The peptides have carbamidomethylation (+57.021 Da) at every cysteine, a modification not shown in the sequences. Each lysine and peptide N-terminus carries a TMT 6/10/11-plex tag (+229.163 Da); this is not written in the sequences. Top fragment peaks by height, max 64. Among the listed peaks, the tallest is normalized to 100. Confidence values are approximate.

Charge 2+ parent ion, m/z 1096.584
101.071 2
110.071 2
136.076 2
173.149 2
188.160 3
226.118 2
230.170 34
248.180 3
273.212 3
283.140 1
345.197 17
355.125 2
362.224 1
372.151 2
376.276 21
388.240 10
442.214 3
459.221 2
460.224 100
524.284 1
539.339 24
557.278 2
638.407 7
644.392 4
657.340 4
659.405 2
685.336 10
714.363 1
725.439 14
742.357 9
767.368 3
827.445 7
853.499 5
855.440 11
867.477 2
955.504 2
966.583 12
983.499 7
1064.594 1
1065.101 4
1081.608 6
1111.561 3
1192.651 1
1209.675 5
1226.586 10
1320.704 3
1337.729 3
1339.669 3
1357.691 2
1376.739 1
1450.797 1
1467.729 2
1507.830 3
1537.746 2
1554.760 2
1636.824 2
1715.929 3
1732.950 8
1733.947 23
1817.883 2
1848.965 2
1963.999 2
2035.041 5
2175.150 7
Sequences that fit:
1. DDPQGLQQDLQSVYK [almost certain, 99%]
Modifications: only the fixed ones | Elemental formula: C90[13C]8H156N22[15N]2O32 | Monoisotopic mass: 2191.1527 Da | Explained intensity: 80% | Cleavages seen: 14 of 14 | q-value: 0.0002
Explained peaks: 376.276 y1, 539.339 y2, 638.407 y3, 725.439 y4, 853.499 y5, 966.583 y6, 1081.608 y7, 1209.675 y8, 1337.729 y9, 1507.830 y11, 1732.950 y13, 345.197 b1, 460.224 b2, 557.278 b3, 685.336 b4, 742.357 b5, 855.440 b6, 983.499 b7, 1111.561 b8, 1226.586 b9, 1339.669 b10, 1467.729 b11, 1554.760 b12, 1192.651 y8-NH3, 1320.704 y9-NH3, 1715.929 y13-NH3, 442.214 b2-H2O, 1537.746 b12-NH3, 657.340 a4, 714.363 a5, 827.445 a6, 955.504 a7, 226.118 int(PQ), 283.140 int(PQG), 372.151 int(QQD), 524.284 int(PQGLQ), 101.071 imm. Q, 136.076 imm. Y, 230.170 intact tag

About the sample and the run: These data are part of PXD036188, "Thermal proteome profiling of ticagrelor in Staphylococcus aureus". Derived from Staphylococcus aureus. Experimental condition: tmt mix: ticagrelor doses and temperatures (2D thermal proteome profiling). The peptides result from digestion with trypsin. Data were collected on Q Exactive.